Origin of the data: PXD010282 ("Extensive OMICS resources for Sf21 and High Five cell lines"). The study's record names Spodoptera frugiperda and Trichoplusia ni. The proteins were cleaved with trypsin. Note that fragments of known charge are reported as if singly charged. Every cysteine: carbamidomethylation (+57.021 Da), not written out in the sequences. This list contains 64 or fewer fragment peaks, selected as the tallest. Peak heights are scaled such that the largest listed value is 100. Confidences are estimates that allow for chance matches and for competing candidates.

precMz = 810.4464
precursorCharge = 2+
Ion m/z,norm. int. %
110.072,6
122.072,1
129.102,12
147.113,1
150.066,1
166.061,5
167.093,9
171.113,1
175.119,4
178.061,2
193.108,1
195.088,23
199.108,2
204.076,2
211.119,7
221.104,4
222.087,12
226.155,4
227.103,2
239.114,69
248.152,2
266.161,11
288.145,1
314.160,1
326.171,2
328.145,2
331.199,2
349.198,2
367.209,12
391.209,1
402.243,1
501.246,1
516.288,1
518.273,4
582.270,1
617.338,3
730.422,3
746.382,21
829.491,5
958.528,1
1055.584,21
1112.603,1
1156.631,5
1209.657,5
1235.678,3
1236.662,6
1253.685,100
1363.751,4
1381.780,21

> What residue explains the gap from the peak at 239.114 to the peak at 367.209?
gap=128.095; residue=lysine (K); residue mass=128.095

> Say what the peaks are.
175.119: y1
402.243: y3
516.288: y4
617.338: y5
730.422: y6
829.491: y7
958.528: y8
1055.584: y9
1156.631: y10
1253.685: y11
1381.780: y12
239.114: b2
367.209: b3
1235.678: y11-H2O
1236.662: y11-NH3
221.104: b2-H2O
349.198: b3-H2O
211.119: a2
171.113: internal PT-CO
199.108: internal PT
226.155: internal KP
227.103: internal PE
266.161: internal HK
326.171: internal PEV
110.072: imm. H

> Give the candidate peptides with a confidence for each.
THKPTPEVITNLNR (very high, 99%)

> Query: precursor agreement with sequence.
Calculation gives m/z 810.4468, hence an error of -0.5 ppm.

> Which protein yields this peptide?
type I protein arginine methyltransferase (LOC118273365, A0A9R0DAH3, Spodoptera frugiperda), residues 79 to 92; the same sequence is also encoded elsewhere (other genes: 1).

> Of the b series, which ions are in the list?
b2 and b3.

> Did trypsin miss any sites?
Zero missed sites.